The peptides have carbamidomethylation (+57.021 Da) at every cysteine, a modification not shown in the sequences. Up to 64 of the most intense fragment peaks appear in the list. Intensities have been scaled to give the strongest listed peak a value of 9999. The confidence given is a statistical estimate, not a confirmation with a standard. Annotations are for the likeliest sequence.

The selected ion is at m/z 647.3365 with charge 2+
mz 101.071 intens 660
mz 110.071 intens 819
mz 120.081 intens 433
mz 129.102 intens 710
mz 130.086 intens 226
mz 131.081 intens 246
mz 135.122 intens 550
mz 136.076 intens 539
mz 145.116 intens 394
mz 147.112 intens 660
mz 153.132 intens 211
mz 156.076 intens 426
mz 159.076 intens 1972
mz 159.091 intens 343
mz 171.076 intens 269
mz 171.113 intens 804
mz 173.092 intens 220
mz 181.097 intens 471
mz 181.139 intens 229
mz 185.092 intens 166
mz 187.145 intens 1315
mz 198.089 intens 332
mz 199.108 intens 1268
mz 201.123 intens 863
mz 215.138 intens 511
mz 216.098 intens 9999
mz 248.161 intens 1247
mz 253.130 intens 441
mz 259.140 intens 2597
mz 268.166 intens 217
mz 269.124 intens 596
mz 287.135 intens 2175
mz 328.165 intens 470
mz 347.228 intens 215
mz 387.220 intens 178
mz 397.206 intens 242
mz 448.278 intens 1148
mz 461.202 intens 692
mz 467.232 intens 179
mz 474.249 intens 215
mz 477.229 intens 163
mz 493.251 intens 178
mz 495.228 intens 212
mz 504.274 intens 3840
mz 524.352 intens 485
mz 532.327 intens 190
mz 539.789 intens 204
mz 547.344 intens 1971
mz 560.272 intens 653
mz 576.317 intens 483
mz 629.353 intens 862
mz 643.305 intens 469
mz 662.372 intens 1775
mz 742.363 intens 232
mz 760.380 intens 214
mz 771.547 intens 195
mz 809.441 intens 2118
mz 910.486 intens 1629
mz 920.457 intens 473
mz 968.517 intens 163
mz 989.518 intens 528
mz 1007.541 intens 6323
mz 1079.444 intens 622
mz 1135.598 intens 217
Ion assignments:
147.11: y1 +K
248.16: y2 +T
347.23: y3 +V
448.28: y4 +T
547.34: y5 +V
662.37: y6 +N[Deamidated]
809.44: y7 +F
910.49: y8 +T
1007.54: y9 +P
504.27: y9++
539.79: y10++ +A
1135.60: y11 +G
159.08: b2 +TG
216.10: b3 +G
287.14: b4 +A
129.10: y1-H2O
130.09: y1-NH3
198.09: b3-H2O
269.12: b4-H2O
131.08: a2
259.14: a4
171.11: PT-CO internal
181.10: PT-H2O internal
199.11: PT internal
201.12: VT internal
461.20: PTFN[Deamidated] internal
560.27: PTFN[Deamidated]V internal
120.08: immonium F
Likeliest peptide: TGGAPTFN[Deamidated]VTVTK, confident
PTMs: deamidation on N8 | Molecular formula: C57H92N14O20 | Calculated mass: 1292.6612 Da | Error: -2.2 ppm | Intensity explained: 76% | Bonds covered: 11 of 12 | From protein: Profilin-1 (PFN1, P07737) | Protein positions: 93-105 | Species: Homo sapiens | Measured neutral mass: 1292.658 Da | Order not shown by the fragments: T1-G2

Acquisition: The biological material was derived from Homo sapiens. Dynamic SILAC proteomics measured protein degradation rates in quiescent human primary fibroblasts that were wild type, ATG5 knockout or ATG7 knockout. Cells were labeled with heavy arginine and lysine for 0 to 6 days to compare basal autophagic flux between genotypes. The sample: strain: HCA2-hTert; material: primary fibroblasts; genotype: ATG7 knockout; treatment: heavy SILAC labeling (13C6 Arg, 13C6 Lys); time: 6 days of labeling; medium: SILAC MEM with 15% dialyzed FBS; setting: confluent quiescent culture. Acquired with HCD fragmentation.